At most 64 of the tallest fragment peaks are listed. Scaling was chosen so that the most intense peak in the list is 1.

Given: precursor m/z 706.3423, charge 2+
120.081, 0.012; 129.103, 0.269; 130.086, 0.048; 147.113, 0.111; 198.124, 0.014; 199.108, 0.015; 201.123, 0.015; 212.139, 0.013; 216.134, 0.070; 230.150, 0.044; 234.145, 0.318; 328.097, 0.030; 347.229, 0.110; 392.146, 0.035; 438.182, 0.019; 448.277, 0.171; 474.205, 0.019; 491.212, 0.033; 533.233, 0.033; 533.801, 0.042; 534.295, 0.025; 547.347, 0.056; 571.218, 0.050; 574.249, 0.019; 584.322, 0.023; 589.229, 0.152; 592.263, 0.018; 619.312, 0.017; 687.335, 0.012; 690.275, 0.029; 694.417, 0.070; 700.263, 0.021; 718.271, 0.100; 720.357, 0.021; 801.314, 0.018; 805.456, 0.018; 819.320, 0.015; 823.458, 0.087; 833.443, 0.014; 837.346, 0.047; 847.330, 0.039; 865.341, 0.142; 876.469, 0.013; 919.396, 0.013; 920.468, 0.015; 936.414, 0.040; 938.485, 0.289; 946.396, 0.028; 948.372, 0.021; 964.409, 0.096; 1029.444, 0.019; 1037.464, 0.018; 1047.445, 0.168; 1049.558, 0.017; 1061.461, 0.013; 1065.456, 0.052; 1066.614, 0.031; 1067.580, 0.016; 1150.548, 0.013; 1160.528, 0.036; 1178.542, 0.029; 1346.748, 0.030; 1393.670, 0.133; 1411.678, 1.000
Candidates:
#1 C[+39.9949]TTKDEFVTLSK: 0.75
Peak assignments: 120.081 [imm F], 129.103 [y1-H2O], 130.086 [y1-NH3], 147.113 [y1], 201.123 [int VT], 212.139 [int TK-H2O], 216.134 [y2-H2O], 230.150 [int TK], 234.145 [y2], 328.097 [b3-H2O], 347.229 [y3], 392.146 [int DEF], 448.277 [y4], 474.205 [b4], 491.212 [int DEFV], 533.233 [b9(2+)], 547.347 [y5], 571.218 [b5-H2O], 584.322 [y10(2+)], 589.229 [b5], 690.275 [a6], 694.417 [y6], 700.263 [b6-H2O], 718.271 [b6], 823.458 [y7], 837.346 [a7], 847.330 [b7-H2O], 865.341 [b7], 920.468 [y8-H2O], 936.414 [a8], 938.485 [y8], 946.396 [b8-H2O], 964.409 [b8], 1037.464 [a9], 1047.445 [b9-H2O], 1049.558 [y9-NH3], 1065.456 [b9], 1150.548 [a10], 1160.528 [b10-H2O], 1178.542 [b10], 1411.678 [p]

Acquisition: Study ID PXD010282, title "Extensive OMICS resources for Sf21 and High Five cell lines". The study covers Spodoptera frugiperda and Trichoplusia ni. Protein cleavage by trypsin. The peak lists were processed by MaxQuant, which moves fragments of known charge to their 1+ m/z.